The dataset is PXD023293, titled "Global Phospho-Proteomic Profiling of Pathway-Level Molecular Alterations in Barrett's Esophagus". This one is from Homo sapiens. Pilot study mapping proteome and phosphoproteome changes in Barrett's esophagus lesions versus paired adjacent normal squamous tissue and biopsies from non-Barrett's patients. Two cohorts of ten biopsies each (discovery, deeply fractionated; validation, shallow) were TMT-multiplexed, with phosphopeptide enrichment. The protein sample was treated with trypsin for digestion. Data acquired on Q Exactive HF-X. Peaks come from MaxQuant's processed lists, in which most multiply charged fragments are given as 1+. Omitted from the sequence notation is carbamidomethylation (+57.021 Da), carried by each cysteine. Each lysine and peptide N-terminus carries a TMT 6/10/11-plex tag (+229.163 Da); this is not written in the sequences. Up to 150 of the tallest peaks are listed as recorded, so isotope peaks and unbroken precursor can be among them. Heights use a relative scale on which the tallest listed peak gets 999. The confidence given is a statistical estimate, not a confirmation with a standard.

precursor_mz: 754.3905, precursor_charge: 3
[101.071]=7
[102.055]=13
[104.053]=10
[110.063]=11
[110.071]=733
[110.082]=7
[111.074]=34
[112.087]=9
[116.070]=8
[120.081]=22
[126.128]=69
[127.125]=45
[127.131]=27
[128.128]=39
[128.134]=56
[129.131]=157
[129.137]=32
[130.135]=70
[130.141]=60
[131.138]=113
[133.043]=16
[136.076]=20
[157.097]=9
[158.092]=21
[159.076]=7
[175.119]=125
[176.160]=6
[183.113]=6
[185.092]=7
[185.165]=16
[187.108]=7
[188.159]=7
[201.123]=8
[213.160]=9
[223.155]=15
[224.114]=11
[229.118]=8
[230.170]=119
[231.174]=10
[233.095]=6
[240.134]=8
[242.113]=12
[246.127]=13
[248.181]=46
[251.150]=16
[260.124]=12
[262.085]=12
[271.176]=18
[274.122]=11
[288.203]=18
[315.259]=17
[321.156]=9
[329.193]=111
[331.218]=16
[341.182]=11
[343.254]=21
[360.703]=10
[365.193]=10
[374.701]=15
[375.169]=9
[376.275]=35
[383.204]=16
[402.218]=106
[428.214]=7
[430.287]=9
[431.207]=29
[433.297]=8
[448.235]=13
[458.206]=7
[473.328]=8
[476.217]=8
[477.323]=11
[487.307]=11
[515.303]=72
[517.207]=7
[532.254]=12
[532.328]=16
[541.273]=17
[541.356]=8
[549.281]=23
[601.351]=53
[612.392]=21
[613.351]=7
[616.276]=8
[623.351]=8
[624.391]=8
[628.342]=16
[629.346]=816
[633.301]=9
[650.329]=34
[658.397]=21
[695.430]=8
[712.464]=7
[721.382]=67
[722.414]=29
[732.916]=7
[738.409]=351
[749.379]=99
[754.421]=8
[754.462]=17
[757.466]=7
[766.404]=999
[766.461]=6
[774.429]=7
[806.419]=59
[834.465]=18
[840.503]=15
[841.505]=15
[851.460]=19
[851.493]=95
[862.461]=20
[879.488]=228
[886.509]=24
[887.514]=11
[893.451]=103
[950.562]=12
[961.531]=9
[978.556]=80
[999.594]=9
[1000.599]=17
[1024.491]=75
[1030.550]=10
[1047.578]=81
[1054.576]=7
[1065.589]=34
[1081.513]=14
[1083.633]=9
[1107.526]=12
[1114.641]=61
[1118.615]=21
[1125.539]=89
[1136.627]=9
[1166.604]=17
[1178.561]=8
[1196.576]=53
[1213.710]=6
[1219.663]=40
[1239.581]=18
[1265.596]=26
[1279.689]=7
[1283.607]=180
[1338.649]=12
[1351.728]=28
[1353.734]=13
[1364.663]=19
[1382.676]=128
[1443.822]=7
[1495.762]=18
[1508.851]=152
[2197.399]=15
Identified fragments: 175.119 [y1 +R], 288.203 [y2 +L], 448.235 [y3 +C], 549.281 [y4 +T], 650.329 [y5 +T], 806.419 [y7 +GV], 893.451 [y8 +S], 1024.491 [y9 +M], 1125.539 [y10 +T], 1196.576 [y11 +A], 1283.607 [y12 +S], 1382.676 [y13 +V], 1495.762 [y14 +L], 402.218 [b2 +GD], 515.303 [b3 +L], 629.346 [b4 +N], 766.404 [b5 +H], 879.488 [b6 +L], 978.556 [b7 +V], 1065.589 [b8 +S], 1136.627 [b9 +A], 158.092 [y1-NH3], 271.176 [y2-NH3], 431.207 [y3-NH3], 532.254 [y4-NH3], 633.301 [y5-NH3], 1107.526 [y10-H2O], 1178.561 [y11-H2O], 1265.596 [y12-H2O], 1364.663 [y13-H2O], 749.379 [b5-NH3], 374.701 [b5-H2O²⁺], 862.461 [b6-NH3], 961.531 [b7-NH3], 1047.578 [b8-H2O], 1118.615 [b9-H2O], 1219.663 [b10-H2O], 487.307 [a3], 601.351 [a4], 738.409 [a5], 851.493 [a6], 950.562 [a7], 157.097 [int(GV)], 159.076 [int(SA)], 183.113 [int(VT-H2O)], 185.165 [int(LV-CO)], 187.108 [int(VS)], 201.123 [int(VT)], 213.160 [int(LV)], 223.155 [int(HL-CO)], 229.118 [int(DL)], 233.095 [int(TM)], 242.113 [int(SAT-H2O)], 246.127 [int(CL-CO)], 251.150 [int(HL)], 260.124 [int(SAT)], 262.085 [int(TC)], 274.122 [int(CL)], 365.193 [int(LNH)], 375.169 [int(TCL)], 476.217 [int(TTCL)], 104.053 [immonium M], 110.071 [immonium H], 112.087 [immonium R-NH3], 133.043 [immonium C(cam)], 230.170 [cleaved tag], 126.128 [tag reporter], 127.125 [tag reporter], 127.131 [tag reporter], 128.128 [tag reporter], 128.134 [tag reporter], 129.131 [tag reporter], 129.137 [tag reporter], 130.135 [tag reporter], 130.141 [tag reporter], 131.138 [tag reporter], 111.074 [immonium H 13C], 231.174 [cleaved tag 13C]
Ranked matches:
1) GDLNHLVSATMSGVTTCLR	0.99
PTMs: only the fixed ones
Calculated monoisotopic mass: 2260.1507 Da
Mass error: -0.4 ppm
Explained intensity: 82%
Bonds covered: 16 of 18
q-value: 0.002
Neutral mass: 2260.150 Da
Termini: one end was not made by the enzyme